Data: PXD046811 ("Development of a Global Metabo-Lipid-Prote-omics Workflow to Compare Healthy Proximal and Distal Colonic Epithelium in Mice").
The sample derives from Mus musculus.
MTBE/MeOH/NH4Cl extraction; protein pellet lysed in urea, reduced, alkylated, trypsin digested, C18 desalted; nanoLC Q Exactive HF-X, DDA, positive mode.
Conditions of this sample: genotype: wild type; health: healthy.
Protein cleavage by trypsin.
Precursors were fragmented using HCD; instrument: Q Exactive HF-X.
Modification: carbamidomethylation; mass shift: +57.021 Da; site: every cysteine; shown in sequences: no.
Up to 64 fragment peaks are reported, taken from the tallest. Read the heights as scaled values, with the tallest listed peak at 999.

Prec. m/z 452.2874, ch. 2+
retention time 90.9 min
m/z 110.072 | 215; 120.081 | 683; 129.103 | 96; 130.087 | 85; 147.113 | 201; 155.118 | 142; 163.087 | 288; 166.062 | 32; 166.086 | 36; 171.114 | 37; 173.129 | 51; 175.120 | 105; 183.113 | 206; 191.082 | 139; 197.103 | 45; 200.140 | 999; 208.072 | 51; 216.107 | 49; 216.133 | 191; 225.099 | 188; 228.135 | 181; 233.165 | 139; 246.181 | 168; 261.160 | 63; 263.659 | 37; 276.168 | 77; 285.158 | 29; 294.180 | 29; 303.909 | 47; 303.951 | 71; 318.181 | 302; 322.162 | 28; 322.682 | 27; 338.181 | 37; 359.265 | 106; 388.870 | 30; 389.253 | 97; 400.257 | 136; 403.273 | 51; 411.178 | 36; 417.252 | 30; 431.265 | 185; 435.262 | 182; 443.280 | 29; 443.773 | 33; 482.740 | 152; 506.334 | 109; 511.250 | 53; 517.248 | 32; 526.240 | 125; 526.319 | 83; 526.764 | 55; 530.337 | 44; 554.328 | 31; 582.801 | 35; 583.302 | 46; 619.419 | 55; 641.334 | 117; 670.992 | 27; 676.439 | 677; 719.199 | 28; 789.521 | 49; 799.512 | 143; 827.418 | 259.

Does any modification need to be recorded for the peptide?
None to report.

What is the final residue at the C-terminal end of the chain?
K (lysine).

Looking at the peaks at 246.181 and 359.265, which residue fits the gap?
It works out to 113.084, which fits leucine or isoleucine (L/I) (residue mass 113.084).

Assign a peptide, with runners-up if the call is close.
NLGLFIVK (prob. 0.99)

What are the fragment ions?
147.113 y1
246.181 y2
359.265 y3
506.334 y4
619.419 y5
676.439 y6
789.521 y7
228.135 b2
285.158 b3
129.103 y1-H2O
130.087 y1-NH3
200.140 a2
443.280 p-H2O++
443.773 p-NH3++
171.114 int LG
233.165 int LF-CO
261.160 int LF
318.181 int GLF
431.265 int LGLF
120.081 F immonium